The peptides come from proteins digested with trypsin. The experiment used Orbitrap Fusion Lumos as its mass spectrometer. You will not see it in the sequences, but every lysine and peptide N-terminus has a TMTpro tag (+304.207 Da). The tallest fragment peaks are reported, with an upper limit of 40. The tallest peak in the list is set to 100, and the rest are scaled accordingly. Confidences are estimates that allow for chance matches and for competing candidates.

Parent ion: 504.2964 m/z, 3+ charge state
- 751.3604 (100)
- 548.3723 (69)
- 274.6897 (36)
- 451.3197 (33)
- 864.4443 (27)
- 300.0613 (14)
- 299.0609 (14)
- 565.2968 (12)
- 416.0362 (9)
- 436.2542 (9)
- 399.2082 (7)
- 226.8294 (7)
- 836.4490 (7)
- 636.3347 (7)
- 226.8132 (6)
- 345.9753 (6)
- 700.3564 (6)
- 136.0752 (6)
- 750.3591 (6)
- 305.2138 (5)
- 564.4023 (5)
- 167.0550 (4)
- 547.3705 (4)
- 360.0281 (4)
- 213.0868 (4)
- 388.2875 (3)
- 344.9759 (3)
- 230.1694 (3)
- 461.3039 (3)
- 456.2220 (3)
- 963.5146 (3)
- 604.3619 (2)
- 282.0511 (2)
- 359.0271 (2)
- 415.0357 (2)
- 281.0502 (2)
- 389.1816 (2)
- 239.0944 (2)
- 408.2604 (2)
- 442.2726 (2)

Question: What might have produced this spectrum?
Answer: MEADLVPK
Confidence in the match: 0.99

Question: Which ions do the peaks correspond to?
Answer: 451.3197 (y1+) | 548.3723 (y2+) | 274.6897 (y2++) | 436.2542 (b1+) | 565.2968 (b2+) | 636.3347 (b3+) | 751.3604 (b4+) | 864.4443 (b5+) | 963.5146 (b6+) | 408.2604 (a1+) | 836.4490 (a5+) | 305.2138 (cleaved tag)

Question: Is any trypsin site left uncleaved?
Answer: Missed cleavages: none.

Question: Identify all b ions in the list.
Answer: b1, b2, b3, b4, b5 and b6.